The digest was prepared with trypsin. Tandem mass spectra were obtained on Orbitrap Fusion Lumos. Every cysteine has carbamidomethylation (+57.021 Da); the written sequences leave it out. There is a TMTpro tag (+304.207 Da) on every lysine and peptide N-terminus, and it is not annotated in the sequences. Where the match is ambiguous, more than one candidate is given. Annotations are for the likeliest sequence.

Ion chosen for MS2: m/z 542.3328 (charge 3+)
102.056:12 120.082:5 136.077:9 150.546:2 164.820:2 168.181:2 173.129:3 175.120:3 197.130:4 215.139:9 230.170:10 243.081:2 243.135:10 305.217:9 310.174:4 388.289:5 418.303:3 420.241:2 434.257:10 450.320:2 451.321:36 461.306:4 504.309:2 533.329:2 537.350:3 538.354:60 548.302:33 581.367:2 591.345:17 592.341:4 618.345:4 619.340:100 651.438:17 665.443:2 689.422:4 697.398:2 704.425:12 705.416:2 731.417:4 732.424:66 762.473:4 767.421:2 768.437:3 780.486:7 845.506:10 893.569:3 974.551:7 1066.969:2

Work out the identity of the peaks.
y1 +K (451.321) | y2 +S (538.354) | y3 +L (651.438) | y4 +E (780.486) | y5 +L (893.569) | b1 +E (434.257) | b2 +N (548.302) | b3 +A (619.340) | b4 +L (732.424) | b5 +L (845.506) | b6 +E (974.551) | y4-H2O (762.473) | a3 (591.345) | a4 (704.425) | internal-LE-CO (215.139) | internal-LE (243.135) | imm. E (102.056) | tag ion (305.217)

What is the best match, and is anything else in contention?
{"ENALLELSK": "99%"}

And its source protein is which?
CCR4-NOT transcription complex subunit 9 (Cnot9, Q9JKY0), residues 36 to 44.

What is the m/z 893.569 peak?
For m/z 893.569, the assignment is y5: the last 5 residues (LELSK), charge 1+.